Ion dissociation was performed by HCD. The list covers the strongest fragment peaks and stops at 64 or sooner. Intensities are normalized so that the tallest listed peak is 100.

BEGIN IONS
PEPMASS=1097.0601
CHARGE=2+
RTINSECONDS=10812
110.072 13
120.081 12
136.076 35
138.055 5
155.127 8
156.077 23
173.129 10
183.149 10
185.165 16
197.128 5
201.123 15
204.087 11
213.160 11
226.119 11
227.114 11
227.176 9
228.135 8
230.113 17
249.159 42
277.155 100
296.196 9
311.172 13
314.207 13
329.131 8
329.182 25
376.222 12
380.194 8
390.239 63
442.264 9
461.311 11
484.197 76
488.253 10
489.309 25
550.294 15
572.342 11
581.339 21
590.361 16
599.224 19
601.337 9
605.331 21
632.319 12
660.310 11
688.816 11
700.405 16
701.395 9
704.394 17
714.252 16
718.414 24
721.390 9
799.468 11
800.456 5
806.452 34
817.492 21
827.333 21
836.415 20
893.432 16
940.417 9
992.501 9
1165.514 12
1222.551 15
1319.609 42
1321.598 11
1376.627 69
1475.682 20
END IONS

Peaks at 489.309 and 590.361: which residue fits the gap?
Spacing 101.052 -> threonine (T), residue mass 101.048.

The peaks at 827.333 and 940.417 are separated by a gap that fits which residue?
The step is 113.084; leucine or isoleucine (L/I) has residue mass 113.084 and matches it.

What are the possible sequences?
YIIVTQVGPGPQILDDPC[+57.0215]AH 99%

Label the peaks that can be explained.
110.072	imm H
136.076	imm Y
156.077	y1+
173.129	VT-CO internal
185.165	IV-CO internal
201.123	VT internal
213.160	IV internal
226.119	PQ internal
227.114	y2+
227.176	II internal
228.135	QV internal
230.113	TQ internal
249.159	a2+
277.155	b2+
296.196	IVT-H2O internal
311.172	VGPG internal
314.207	IVT internal
329.131	PC[+57.0215]A internal
329.182	VTQ internal
380.194	PGPQ internal
390.239	b3+
442.264	IVTQ internal
461.311	a4+
484.197	y4+
489.309	b4+
572.342	b5-H2O+
590.361	b5+
599.224	y5+
660.310	y12++
688.816	y13++
700.405	b6-H2O+
701.395	b6-NH3+
714.252	y6+
718.414	b6+
799.468	b7-H2O+
800.456	b7-NH3+
827.333	y7+
893.432	y17-H2O++
940.417	y8+
1222.551	y11+
1319.609	y12+
1376.627	y13+
1475.682	y14+